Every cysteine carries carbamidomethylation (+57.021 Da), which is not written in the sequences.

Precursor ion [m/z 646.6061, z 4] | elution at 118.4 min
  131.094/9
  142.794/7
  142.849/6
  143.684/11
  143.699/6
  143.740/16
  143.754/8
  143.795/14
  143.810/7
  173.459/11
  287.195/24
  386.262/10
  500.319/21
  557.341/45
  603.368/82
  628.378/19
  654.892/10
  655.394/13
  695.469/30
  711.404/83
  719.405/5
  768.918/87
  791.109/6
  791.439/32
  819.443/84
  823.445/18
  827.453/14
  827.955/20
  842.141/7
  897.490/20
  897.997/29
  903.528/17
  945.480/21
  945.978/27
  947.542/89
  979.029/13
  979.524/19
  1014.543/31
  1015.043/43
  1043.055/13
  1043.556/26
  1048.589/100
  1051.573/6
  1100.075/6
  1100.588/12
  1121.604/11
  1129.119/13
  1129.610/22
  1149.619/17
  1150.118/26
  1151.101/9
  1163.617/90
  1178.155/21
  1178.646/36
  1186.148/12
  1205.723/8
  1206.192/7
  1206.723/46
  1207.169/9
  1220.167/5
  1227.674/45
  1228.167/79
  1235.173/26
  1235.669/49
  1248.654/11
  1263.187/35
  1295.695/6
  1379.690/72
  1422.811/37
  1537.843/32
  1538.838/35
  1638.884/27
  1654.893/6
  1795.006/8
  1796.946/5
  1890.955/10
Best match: VNLGVGAYRTDESQPWVLPVVRK (99%)
Modifications: none
Calculated mass: 2582.3969 Da
Matched intensity: 73%
Backbone bonds with an ion: 13 of 22
Protein match: Aspartate aminotransferase, cytoplasmic (Got1, P05201)
Location: 34-56
Organism: Mus musculus
Peaks accounted for: 131.09 (z1); 287.20 (z2); 386.26 (z3); 695.47 (z6); 1205.72 (z10); 603.37 (z10^2); 711.40 (z12^2); 768.92 (z13^2); 819.44 (z14^2); 897.49 (z15^2); 979.03 (z16^2); 1014.54 (z17^2); 1043.06 (z18^2); 823.45 (z22^3); 500.32 (c5); 557.34 (c6); 628.38 (c7); 791.44 (c8); 947.54 (c9); 1048.59 (c10); 1163.62 (c11); 1379.69 (c13); 945.48 (c17^2); 1100.08 (c20^2); 1149.62 (c21^2); 1227.67 (c22^2); 1422.81 (z12+H); 1537.84 (z13+H); 1638.88 (z14+H); 898.00 (z15^2 13C); 945.98 (c17^2 13C); 979.52 (z16^2 13C); 1015.04 (z17^2 13C); 1043.56 (z18^2 13C); 1150.12 (c21^2 13C); 1228.17 (c22^2 13C); 1538.84 (z13+H 13C)

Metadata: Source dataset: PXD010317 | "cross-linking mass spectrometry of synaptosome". Taxonomy: Mus musculus. Experimental condition: run type: fraction series; strain: C57BL/6; material: hippocampus; extract: synaptosome fraction; treatment: DSSO cross-linking; fraction: SCX fraction 17. Protease used: trypsin. Instrument and fragmentation method: LTQ Orbitrap Elite, ETD.